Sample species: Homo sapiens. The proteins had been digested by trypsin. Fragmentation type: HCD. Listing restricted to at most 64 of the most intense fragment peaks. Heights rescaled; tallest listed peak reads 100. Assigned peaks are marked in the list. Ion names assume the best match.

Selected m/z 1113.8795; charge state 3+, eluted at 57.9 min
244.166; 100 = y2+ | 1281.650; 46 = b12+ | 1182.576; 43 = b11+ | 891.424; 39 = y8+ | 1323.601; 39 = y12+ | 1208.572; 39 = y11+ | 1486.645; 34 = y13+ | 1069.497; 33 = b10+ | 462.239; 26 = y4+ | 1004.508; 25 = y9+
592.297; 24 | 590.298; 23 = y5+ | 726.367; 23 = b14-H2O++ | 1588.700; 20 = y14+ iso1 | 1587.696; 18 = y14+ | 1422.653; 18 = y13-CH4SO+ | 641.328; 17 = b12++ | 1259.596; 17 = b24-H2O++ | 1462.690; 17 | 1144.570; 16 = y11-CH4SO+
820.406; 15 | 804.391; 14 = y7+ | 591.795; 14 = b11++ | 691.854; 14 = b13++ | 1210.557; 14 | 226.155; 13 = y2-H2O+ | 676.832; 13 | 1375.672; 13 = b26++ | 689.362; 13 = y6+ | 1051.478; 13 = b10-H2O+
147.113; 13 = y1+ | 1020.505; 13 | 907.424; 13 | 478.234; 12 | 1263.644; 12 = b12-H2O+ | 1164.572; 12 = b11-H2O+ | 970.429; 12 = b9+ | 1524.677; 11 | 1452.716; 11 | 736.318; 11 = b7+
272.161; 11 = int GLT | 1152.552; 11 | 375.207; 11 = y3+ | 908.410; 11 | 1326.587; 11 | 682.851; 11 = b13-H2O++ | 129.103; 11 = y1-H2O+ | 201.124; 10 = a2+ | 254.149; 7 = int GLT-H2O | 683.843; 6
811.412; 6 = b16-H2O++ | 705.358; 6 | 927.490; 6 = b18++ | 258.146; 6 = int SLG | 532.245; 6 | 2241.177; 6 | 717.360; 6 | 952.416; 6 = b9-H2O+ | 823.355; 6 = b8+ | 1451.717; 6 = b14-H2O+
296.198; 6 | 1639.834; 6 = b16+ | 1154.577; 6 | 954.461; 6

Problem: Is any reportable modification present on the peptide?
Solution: Yes, the peptide carries oxidation on M22.

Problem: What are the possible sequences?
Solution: EVDPTGHSFVLVTSLGLTYDGM(+15.99)LSDVQSMPK - near certain

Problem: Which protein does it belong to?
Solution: Melanoma-associated antigen 10 (MAGEA10, P43363), residues 193 to 223.

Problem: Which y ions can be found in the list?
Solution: y1, y2, y3, y4, y5, y6, y7, y8, y9, y11, y12, y13 and y14.

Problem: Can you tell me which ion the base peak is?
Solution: The peak at m/z 244.166 is y2+: the last 2 residues (PK), charge 1+.